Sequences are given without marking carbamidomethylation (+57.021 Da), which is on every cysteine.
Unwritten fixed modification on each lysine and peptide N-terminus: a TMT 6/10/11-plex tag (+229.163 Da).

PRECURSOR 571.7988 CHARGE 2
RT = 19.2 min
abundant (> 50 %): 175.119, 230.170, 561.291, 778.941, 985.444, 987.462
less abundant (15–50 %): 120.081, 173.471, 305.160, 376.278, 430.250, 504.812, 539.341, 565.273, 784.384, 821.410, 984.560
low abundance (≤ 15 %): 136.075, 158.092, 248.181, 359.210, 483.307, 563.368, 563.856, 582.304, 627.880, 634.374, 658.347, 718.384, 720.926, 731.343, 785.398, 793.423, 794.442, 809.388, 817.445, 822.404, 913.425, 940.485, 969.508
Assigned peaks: 120.081 imm. F | 136.075 imm. Y | 158.092 y1-17 | 175.119 y1 | 230.170 whole tag | 305.160 y2-17 | 359.210 b1 | 430.250 b2 | 561.291 b3 | 565.273 y4-17 | 582.304 y4 | 658.347 b4 | 784.384 y6 | 821.410 b5
Match: EAMPYFR
Match probability: 99%
Modifications: only the fixed ones; Elemental formula: C50[13C]4H80N11[15N]O13S; Matched intensity: 43%; Backbone bonds with an ion: 6 of 6; Taxon: Chlamydomonas reinhardtii; Observed mass: 1141.583 Da; Order not shown by the fragments: none

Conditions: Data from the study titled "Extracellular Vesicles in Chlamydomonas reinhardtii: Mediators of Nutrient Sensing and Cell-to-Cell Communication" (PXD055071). The sample was prepared from Chlamydomonas reinhardtii. The sample: material: extracellular vesicles from culture medium. The proteins were cleaved with trypsin. How were the spectra acquired? On Orbitrap Fusion, using HCD.